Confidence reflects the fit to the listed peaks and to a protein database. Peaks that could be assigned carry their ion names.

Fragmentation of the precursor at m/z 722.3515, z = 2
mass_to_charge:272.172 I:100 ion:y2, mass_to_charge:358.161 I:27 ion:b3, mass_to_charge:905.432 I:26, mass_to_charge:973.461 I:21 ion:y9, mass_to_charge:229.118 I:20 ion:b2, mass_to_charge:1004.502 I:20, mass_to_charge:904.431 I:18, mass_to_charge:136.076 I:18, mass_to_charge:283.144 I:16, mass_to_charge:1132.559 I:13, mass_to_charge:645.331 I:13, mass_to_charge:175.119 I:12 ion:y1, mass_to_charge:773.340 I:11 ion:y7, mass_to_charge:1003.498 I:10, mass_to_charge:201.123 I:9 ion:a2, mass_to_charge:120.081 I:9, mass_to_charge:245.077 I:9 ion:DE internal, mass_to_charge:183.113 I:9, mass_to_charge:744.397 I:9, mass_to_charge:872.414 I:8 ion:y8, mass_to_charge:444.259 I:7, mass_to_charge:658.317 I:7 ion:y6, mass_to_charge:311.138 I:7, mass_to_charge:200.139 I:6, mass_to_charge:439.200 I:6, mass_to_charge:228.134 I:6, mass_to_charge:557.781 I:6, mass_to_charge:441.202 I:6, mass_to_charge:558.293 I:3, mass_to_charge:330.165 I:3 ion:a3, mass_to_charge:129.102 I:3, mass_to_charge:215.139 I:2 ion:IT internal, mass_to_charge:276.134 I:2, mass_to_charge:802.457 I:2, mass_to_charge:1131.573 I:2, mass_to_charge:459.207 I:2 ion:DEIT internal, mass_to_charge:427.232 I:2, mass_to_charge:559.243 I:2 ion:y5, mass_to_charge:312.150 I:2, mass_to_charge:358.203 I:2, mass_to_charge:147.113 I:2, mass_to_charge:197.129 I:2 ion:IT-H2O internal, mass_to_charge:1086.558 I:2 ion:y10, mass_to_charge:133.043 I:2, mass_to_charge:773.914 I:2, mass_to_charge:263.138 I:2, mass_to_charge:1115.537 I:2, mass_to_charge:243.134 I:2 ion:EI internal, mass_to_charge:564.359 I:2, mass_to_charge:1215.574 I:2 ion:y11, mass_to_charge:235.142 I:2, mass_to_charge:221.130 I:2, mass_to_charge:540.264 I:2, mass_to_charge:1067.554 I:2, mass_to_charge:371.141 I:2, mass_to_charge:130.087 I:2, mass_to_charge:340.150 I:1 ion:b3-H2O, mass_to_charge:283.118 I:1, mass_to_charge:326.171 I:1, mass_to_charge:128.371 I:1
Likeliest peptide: LDEITVDVDGDPR
Certainty: confident, 99%
Monoisotopic mass: 1442.6889 Da; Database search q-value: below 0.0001; Order not shown by the fragments: L1-D2, D9-D11

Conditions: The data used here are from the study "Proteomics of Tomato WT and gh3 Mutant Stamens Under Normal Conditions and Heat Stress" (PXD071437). The sample is from Solanum lycopersicum. The sample: strain: Micro-Tom; material: stamens from 10 mm floral buds. Enzymatic digestion was performed using trypsin. The instrument used was Q Exactive.